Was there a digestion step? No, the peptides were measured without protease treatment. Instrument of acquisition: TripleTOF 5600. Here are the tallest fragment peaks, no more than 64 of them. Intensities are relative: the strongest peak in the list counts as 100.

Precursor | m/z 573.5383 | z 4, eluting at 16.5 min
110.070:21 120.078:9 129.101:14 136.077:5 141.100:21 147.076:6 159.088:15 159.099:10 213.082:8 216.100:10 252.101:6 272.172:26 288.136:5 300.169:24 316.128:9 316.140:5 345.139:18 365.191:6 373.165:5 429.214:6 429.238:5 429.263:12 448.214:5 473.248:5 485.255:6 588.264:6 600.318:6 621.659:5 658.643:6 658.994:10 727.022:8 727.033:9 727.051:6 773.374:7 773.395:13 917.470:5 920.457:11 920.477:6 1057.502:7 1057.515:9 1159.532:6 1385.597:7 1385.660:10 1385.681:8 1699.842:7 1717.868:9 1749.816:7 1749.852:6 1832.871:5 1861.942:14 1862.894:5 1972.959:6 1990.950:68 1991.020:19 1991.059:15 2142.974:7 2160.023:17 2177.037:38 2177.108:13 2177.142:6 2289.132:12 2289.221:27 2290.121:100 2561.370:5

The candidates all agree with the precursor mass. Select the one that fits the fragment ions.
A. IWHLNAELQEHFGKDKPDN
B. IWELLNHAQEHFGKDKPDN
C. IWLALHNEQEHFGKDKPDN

IWELLNHAQEHFGKDKPDN, listed as B. Compare the matched b and y ions: 7 for A, 12 for B and 7 for C.

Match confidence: firm
What each peak is: 272.172 is a2 | 300.169 is b2 | 110.070 is immonium H | 345.139 is y3 | 2160.023 is y18-H2O | 920.457 is y8 | 1385.660 is y12 | 120.078 is immonium F | 1057.502 is y9 | 773.374 is y7 | 1749.816 is y15 | 365.191 is internal LNH | 588.264 is y5 | 429.214 is b3 | 429.238 is internal GKDK | 473.248 is y4 | 621.659 is y16^3 | 1862.894 is y16 | 448.214 is internal FGKD